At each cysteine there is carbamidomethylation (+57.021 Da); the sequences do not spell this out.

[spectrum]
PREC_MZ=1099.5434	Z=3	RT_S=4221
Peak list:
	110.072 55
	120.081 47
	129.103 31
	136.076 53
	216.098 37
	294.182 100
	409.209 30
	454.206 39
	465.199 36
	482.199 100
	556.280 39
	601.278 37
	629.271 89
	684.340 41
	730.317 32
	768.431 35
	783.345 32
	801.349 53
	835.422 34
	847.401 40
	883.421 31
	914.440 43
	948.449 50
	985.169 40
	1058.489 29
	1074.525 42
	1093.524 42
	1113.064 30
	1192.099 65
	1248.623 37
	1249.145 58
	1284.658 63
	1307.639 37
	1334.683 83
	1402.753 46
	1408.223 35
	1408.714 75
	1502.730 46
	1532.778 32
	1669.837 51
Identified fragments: 294.18 (y_2), 409.21 (y_3), 556.28 (y_4), 684.34 (y_5), 847.40 (y_6), 1074.53 (y_8), 1402.75 (y_11), 1192.10 (y_19^2), 1248.62 (y_20^2), 1334.68 (y_22^2), 1408.22 (y_23^2), 216.10 (b_2), 482.20 (b_4), 629.27 (b_5), 730.32 (b_6), 801.35 (b_7), 914.44 (b_8), 1058.49 (b_10), 883.42 (b_15^2), 129.10 (y_1-H2O), 783.35 (b_7-H2O), 454.21 (a_4), 601.28 (a_5), 1093.52 (precursor-H2O^3), 110.07 (imm H), 120.08 (imm F), 136.08 (imm Y), 1408.71 (y_23^2 M+1)
Likeliest peptide: SQEHFTALGSFYFLHESLKNIYQFDFK
P(correct): 99%
Formula: C157H218N36O43; Monoisotopic mass: 3295.5978 Da; Share of listed intensity explained: 73%; Backbone bonds with an ion: 15 of 26; Observed mass: 3295.608 Da

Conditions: Species of origin: Homo sapiens. The sample was digested using trypsin. Fragmentation = HCD.